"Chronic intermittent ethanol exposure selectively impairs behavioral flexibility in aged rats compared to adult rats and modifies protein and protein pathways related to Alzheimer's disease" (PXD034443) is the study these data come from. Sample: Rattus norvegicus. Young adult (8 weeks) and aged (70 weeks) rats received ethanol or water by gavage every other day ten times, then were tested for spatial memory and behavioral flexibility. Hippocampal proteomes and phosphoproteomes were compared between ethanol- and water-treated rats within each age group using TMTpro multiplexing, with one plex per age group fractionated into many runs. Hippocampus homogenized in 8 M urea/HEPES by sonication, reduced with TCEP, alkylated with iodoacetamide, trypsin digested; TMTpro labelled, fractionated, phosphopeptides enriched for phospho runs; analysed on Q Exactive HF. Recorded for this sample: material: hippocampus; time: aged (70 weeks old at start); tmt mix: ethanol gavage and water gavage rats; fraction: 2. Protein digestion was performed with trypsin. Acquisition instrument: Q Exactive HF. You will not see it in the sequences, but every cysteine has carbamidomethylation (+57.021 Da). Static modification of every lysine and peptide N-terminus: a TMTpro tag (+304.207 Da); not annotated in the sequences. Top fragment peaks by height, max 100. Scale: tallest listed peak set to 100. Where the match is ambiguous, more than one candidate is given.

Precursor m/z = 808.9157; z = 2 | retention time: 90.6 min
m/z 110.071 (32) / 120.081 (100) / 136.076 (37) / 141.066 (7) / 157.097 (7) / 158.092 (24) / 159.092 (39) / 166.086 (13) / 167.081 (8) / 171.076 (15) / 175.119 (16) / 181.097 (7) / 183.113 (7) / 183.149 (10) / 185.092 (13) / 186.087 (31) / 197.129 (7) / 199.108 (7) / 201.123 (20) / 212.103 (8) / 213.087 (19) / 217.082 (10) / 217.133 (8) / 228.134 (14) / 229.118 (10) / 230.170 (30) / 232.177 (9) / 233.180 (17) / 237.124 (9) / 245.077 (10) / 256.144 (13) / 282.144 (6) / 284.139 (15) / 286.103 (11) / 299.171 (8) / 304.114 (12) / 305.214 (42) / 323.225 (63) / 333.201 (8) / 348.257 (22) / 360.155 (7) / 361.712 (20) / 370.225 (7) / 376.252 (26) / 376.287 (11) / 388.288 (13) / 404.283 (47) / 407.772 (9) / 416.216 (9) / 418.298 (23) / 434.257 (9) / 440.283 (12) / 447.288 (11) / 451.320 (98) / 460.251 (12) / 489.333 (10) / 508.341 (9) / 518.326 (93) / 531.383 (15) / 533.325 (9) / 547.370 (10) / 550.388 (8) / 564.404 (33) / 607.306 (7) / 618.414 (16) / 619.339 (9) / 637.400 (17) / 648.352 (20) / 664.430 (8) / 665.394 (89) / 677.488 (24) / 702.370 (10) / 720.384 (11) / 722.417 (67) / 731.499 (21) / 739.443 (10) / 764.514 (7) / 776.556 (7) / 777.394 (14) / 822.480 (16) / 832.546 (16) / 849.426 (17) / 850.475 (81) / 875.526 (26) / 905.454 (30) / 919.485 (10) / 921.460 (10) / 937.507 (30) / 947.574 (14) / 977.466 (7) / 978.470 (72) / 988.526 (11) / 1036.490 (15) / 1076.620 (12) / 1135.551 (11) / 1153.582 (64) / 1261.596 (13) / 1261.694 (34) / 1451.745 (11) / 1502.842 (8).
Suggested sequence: VNFGQSTDLNAF
Match confidence: 99%
Molecular formula: C66[13C]7H110N16[15N]2O23
Matched intensity: 35%
Bond coverage: 9 of 11
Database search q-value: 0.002
Protein match: Prenylcysteine oxidase 1 (Pcyox1, Q99ML5)
Specificity: one end was not made by the enzyme
Order taken from the database: T7-D8, L9-N10
Matched peaks: [(166.086, "y1"), (237.124, "y2"), (404.283, "b1"), (518.326, "b2"), (665.394, "b3"), (722.417, "b4"), (850.475, "b5"), (937.507, "b6"), (1153.582, "b8"), (1451.745, "b11"), (376.287, "a1"), (637.400, "a3"), (822.480, "a5"), (286.103, "int(STD-H2O)"), (299.171, "int(LNA)"), (304.114, "int(STD)"), (120.081, "F immonium"), (305.214, "tag ion")]